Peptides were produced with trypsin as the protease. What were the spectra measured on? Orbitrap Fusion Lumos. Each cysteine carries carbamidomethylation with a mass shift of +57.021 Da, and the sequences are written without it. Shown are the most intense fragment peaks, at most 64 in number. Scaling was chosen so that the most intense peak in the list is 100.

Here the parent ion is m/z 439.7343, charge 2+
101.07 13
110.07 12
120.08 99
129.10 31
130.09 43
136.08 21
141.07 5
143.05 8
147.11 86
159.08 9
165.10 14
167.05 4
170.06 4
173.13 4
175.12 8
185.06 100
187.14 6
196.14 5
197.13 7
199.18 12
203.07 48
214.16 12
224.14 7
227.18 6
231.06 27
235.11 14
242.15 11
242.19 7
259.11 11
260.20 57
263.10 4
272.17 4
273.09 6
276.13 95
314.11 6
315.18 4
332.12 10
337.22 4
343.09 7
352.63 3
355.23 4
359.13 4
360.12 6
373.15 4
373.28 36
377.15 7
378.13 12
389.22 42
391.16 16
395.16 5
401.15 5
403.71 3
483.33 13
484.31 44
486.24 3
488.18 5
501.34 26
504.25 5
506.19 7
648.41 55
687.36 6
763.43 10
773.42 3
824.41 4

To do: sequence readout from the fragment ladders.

The neutral mass of the precursor (m/z 439.7343, 2+) is 877.454 Da.

y series (read from the C-terminus; start 19.018, water plus a proton):
y1 147.11: +128.09 = K
y2 260.20: +113.09 = L/I
y3 373.28: +113.08 = L/I
y4 501.34: +128.06 = Q
y5 648.41: +147.07 = F
y6 763.43: +115.02 = D
Gap between the last y ion and the whole peptide (MH+): 115.03 = D

b ladder (N-terminus first), start = proton (1.007):
b2 231.06: +230.05 = a mass that would fit D + D
b3 378.13: +147.07 = F
b4 506.19: +128.06 = Q
MH+ - H2O - last b ion: 354.26 = a stretch of undetermined residues

DDFQIIK is the matched peptide, and its calculated mass is 877.455 Da. The masses do not tell L from I, so that choice is not read from the ladders.

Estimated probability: 0.98
Peak identities: 120.08 is immonium F, 276.13 is internal FQ, 147.11 is y1, 260.20 is y2, 648.41 is y5, 203.07 is a2, 484.31 is y4-NH3, 130.09 is y1-NH3, 389.22 is internal FQI, 373.28 is y3, 129.10 is y1-H2O, 231.06 is b2, 501.34 is y4, 391.16 is internal DFQ, 235.11 is internal DF-CO, 101.07 is immonium Q, 483.33 is y4-H2O, 378.13 is b3, 214.16 is internal QI-CO, 199.18 is internal II-CO, 242.15 is internal QI, 763.43 is y6, 242.19 is y2-H2O, 506.19 is b4, 360.12 is b3-H2O, 227.18 is internal II, 504.25 is internal DFQI, 488.18 is b4-H2O, 263.10 is internal DF, 355.23 is internal QII